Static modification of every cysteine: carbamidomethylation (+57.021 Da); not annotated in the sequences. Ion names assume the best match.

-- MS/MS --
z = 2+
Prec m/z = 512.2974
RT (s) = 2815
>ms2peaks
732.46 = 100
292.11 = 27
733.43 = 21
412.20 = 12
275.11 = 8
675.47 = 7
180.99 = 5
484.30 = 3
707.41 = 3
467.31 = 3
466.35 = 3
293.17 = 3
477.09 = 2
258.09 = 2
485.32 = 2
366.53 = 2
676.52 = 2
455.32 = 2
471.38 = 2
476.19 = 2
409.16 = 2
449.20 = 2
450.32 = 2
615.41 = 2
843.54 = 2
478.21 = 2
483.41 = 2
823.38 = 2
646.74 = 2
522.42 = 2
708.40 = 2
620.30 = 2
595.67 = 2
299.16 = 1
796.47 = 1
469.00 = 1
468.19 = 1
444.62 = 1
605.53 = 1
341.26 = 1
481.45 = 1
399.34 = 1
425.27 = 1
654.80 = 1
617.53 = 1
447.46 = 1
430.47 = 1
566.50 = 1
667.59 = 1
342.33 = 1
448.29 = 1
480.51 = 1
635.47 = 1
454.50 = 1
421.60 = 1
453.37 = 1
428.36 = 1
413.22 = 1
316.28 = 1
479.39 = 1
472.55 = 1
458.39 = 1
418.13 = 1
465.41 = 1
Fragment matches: b2-NH3 at 275.11; b2 at 292.11; b4-H2O at 484.30; y6 at 732.46; y6 13C at 733.43
Peptide call: YQPLIYVK (prob. 99%)
Theoretical neutral mass: 1022.5801 Da
Precursor error: +0.2 ppm
Matched intensity: 58%
Bonds covered: 1 of 7
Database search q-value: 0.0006
Observed mass: 1022.580 Da
Order not fixed by the main ion series: Y1-Q2, P3-K8

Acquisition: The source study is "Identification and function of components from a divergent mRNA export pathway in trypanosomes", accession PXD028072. This sample is of Trypanosoma cruzi Dm28c origin. Digested with trypsin. Instrument = LTQ Orbitrap XL ETD. Fragment masses are of low resolution, good to about 0.5 m/z.